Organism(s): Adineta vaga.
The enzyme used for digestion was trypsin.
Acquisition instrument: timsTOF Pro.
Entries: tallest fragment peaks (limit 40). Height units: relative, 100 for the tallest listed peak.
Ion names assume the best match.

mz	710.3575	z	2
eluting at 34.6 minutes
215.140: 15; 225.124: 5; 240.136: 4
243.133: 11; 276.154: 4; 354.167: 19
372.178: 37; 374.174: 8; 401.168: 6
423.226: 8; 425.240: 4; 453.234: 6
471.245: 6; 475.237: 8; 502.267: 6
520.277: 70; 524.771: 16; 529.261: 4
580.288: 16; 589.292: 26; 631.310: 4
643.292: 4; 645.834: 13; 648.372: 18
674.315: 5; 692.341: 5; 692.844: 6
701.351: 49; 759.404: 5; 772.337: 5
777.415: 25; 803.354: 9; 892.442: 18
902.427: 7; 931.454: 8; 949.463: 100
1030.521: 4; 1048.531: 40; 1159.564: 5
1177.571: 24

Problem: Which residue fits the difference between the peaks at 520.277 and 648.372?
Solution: The step is 128.095; lysine (K) has residue mass 128.095 and matches it.

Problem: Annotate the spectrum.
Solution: 276.154 -> y2 +EK, 423.226 -> y3 +F, 520.277 -> y4 +P, 648.372 -> y5 +K, 777.415 -> y6 +E, 892.442 -> y7 +D, 949.463 -> y8 +G, 475.237 -> y8(2+), 1177.571 -> y10 +DI, 589.292 -> y10(2+), 645.834 -> y11(2+) +L, 243.133 -> b2 +EL, 471.245 -> b4 +DI, 643.292 -> b6 +GD, 772.337 -> b7 +E, 502.267 -> y4-H2O, 759.404 -> y6-H2O, 931.454 -> y8-H2O, 1159.564 -> y10-H2O, 580.288 -> y10-H2O(2+), 225.124 -> b2-H2O, 453.234 -> b4-H2O, 215.140 -> a2, 701.351 -> precursor-H2O(2+), 374.174 -> internal-PFE, 401.168 -> internal-DIGD

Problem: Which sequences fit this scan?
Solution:
1) ELDIGDEKPFEK (confidence 99%)

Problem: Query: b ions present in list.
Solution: b2, b4, b6 and b7.